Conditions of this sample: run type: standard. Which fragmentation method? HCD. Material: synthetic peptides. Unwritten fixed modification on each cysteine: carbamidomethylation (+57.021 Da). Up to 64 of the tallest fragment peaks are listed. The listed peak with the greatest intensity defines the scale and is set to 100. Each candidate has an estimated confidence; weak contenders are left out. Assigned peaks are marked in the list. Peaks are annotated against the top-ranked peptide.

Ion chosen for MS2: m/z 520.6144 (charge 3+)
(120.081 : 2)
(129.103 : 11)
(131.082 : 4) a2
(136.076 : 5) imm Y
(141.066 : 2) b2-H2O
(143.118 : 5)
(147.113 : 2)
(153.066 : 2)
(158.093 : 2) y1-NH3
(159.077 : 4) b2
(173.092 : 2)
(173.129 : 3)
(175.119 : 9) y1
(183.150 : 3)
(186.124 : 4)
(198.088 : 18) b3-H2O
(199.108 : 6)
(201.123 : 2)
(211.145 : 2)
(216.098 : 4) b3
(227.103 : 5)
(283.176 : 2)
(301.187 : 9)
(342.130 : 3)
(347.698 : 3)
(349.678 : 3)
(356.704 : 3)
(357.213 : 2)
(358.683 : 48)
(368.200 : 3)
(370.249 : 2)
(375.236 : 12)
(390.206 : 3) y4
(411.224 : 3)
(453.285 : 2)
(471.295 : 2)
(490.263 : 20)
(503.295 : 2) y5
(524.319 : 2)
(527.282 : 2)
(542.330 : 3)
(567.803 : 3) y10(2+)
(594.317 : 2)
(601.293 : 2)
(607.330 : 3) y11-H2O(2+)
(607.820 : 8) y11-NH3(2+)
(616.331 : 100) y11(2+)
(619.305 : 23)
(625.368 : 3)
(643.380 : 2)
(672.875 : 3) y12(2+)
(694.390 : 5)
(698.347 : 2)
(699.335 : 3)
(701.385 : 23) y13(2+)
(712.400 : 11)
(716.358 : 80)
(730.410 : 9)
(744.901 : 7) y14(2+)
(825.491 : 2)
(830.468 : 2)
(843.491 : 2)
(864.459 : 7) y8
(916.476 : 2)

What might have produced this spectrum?
- ASGLPNRPYTLTGGR - 0.99

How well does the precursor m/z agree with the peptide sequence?
The calculated m/z comes out at 520.6145, for an error of -0.1 ppm.

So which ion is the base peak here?
m/z 616.331 is identified as y11(2+), representing the last 11 residues (PNRPYTLTGGR), charge 2+.

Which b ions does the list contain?
b2 and b3.

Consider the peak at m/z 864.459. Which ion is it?
The peak at m/z 864.459 is assigned to y8, which represents the last 8 residues (PYTLTGGR), charge 1+.